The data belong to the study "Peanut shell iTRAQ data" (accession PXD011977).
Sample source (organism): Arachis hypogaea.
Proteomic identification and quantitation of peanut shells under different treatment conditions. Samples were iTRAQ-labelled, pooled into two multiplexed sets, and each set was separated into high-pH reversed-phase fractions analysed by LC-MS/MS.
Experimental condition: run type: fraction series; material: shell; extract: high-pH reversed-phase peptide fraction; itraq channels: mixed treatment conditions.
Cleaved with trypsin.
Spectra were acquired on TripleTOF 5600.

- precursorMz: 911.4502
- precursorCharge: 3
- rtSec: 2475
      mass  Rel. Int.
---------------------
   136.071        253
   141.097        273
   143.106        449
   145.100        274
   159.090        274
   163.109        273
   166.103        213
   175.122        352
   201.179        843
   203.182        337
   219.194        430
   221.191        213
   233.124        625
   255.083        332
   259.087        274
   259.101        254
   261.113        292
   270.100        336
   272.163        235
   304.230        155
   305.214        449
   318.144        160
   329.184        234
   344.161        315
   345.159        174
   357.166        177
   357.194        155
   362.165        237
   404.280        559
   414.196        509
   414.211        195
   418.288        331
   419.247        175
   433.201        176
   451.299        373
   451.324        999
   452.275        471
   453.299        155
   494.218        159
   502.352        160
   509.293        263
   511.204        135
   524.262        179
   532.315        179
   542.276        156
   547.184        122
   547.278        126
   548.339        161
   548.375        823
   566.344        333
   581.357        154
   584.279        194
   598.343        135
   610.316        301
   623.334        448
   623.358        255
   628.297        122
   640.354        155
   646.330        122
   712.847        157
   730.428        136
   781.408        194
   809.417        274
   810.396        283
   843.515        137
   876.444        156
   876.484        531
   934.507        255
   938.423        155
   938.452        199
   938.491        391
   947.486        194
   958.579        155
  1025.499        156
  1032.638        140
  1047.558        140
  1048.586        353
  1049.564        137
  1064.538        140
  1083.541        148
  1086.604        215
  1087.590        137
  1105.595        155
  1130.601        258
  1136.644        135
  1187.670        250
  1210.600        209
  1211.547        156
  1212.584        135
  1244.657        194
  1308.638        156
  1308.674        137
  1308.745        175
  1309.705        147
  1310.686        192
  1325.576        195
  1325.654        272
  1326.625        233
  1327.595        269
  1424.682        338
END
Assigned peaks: 451.324 [y1] | 876.484 [y4] | 452.275 [b1] | 623.334 [b3] | 1424.682 [b10] | 566.344 [y2] | 159.090 [imm(W)] | 809.417 [b4] | 509.293 [b2] | 938.452 [b5] | 1325.576 [b9] | 548.339 [y2-H2O] | 1025.499 [b6] | 1211.547 [b8] | 1308.674 [y8] | 646.330 [y8-NH3 2+]
Peptide candidates:
* (itraq8)-FGNWESGENVPYTAYFDK(itraq8) | high
Mods: an iTRAQ 8-plex tag on the N-terminus and an iTRAQ 8-plex tag on K18; Molecular formula: C113[13C]14H178N28[15N]2O37; Calculated mass: 2731.3380 Da; Error: -3.4 ppm; Share of listed intensity explained: 20%; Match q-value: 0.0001; Precursor neutral mass: 2731.329 Da